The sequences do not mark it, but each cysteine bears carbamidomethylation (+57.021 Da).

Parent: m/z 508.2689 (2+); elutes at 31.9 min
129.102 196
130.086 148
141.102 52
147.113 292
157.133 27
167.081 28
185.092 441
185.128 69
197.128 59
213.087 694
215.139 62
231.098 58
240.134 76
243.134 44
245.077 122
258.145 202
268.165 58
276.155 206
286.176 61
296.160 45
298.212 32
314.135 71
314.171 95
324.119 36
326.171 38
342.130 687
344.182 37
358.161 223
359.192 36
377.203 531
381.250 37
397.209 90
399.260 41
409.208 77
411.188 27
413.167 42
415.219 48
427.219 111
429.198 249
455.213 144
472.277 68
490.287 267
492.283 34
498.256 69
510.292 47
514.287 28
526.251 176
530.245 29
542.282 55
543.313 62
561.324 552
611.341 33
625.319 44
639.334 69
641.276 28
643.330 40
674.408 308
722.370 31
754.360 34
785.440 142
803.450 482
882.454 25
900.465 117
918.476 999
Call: PDEIALTEK
Confidence: almost certain
Other candidates: none close
Calculated monoisotopic mass: 1014.5233 Da | Mass error: -0.1 ppm | Matched intensity: 91% | Backbone bonds with an ion: 8 of 8 | Protein match: YD repeat protein (Fjoh_0606, A5FMC0) | Residues: 266-274 | Measured neutral mass: 1014.523 Da | Termini: one end was not made by the enzyme
Peak labels: 147.113: y1+, 276.155: y2+, 377.203: y3+, 490.287: y4+, 561.324: y5+, 674.408: y6+, 803.450: y7+, 918.476: y8+, 213.087: b2+, 342.130: b3+, 455.213: b4+, 526.251: b5+, 639.334: b6+, 129.102: y1-H2O+, 130.086: y1-NH3+, 258.145: y2-H2O+, 359.192: y3-H2O+, 472.277: y4-H2O+, 543.313: y5-H2O+, 785.440: y7-H2O+, 900.465: y8-H2O+, 324.119: b3-H2O+, 722.370: b7-H2O+, 185.092: a2+, 314.135: a3+, 427.219: a4+, 498.256: a5+, 611.341: a6+, 157.133: int IA-CO, 185.128: int IA, 197.128: int LT-H2O, 215.139: int LT, 231.098: int TE, 243.134: int EI, 245.077: int DE, 268.165: int ALT-H2O, 286.176: int ALT, 296.160: int EIA-H2O, 298.212: int IAL, 314.171: int EIA, 326.171: int LTE-H2O, 344.182: int LTE, 358.161: int DEI, 399.260: int IALT, 415.219: int ALTE, 429.198: int DEIA

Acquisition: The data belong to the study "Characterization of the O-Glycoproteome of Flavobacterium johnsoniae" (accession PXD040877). Organism: Flavobacterium johnsoniae UW101. The sample: strain: UW101; extract: SDS-PAGE gel bands, trypsin digest. Proteolysis was carried out with trypsin. Note that the instrument was Orbitrap Fusion Lumos.